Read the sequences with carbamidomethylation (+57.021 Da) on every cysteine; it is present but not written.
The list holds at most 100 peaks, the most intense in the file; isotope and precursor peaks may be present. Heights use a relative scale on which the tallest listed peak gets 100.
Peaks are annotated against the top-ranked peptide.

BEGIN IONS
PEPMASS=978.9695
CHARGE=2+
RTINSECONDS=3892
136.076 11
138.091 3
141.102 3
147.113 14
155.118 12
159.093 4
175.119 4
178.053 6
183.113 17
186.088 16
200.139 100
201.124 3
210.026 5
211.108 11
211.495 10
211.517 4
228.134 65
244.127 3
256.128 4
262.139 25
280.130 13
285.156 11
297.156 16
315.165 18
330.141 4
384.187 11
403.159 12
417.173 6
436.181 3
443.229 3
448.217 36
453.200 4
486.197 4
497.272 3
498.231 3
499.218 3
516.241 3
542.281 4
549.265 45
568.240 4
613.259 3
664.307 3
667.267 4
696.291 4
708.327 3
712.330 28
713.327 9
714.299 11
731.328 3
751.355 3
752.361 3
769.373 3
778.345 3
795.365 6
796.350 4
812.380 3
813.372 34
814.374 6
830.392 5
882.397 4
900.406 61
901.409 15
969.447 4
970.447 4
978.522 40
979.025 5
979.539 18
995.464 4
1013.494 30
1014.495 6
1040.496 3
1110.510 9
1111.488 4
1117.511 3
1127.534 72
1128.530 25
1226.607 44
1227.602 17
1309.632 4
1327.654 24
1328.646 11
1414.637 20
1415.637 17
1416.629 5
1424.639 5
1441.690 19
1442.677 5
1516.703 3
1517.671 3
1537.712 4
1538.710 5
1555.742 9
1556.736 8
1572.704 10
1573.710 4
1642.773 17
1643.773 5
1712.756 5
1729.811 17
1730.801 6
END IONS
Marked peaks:
Imm-Y 136.076
y1 147.113
Imm-W 159.093
internal-LS-H2O 183.113
a2 200.139
internal-LS 201.124
b2-NH3 211.108
b2 228.134
y2-H2O 244.127
y2 262.139
b3-H2O 297.156
b3 315.165
internal-NNT 330.141
b4-H2O 384.187
internal-TWD 403.159
internal-SNNT 417.173
y3 448.217
internal-STYT 453.200
b5-H2O 498.231
b5-NH3 499.218
b5 516.241
y4 549.265
b6-NH3 613.259
y5 712.330
b7-NH3 714.299
b7 731.328
y13-H2O++ 769.373
y6-H2O 795.365
y6-NH3 796.350
b8-H2O 812.380
y6 813.372
y6 M+1 814.374
b8 830.392
y7-H2O 882.397
y7 900.406
y7 M+1 901.409
y8 1013.494
y8 M+1 1014.495
b10-NH3 1040.496
y9-NH3 1110.510
y9 1127.534
y9 M+1 1128.530
y10 1226.607
y10 M+1 1227.602
y11-H2O 1309.632
y11 1327.654
y12 1441.690
y13-H2O 1537.712
y13-NH3 1538.710
y13 1555.742
y13 M+1 1556.736
y14 1642.773
y14 M+1 1643.773
y15-NH3 1712.756
y15 1729.811
y15 M+1 1730.801
Top candidate: NLSSNNTVNLSTYTWDK (0.99)
Modified residues: none
Calculated mass: 1955.9225 Da
Error: +1.0 ppm
Bond coverage: 15 of 16
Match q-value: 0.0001
Observed mass: 1955.924 Da
Order not fixed by the main ion series: N1-L2

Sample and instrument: The sample was digested using trypsin. Mass spectrometer: Q Exactive HF.